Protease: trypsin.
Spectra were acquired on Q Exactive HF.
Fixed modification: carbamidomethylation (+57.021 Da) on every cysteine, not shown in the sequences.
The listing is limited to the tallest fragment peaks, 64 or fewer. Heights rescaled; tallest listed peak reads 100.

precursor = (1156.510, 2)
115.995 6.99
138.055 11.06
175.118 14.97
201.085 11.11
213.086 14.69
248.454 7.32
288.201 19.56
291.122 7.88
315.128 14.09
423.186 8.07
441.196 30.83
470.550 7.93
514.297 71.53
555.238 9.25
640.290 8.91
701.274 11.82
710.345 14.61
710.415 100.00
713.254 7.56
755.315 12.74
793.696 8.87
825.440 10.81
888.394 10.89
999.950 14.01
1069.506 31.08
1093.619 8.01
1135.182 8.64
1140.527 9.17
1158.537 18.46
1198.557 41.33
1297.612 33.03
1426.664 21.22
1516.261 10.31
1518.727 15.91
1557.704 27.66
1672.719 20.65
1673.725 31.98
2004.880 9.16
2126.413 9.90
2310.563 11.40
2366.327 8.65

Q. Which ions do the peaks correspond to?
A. 175.118 y1, 201.085 b2, 213.086 internal PD, 288.201 y2, 315.128 b3, 441.196 internal PDLD, 514.297 y4, 640.290 b6, 701.274 internal PDLDME, 710.415 y6, 755.315 b7, 825.440 y7, 1069.506 y9, 1198.557 y10, 1297.612 y11, 1426.664 y12, 1557.704 y13, 1672.719 y14, 1673.725 y14 isotope

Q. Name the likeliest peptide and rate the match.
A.
1) AENPDLDMEVEDEDPVPEIR: confident, 99%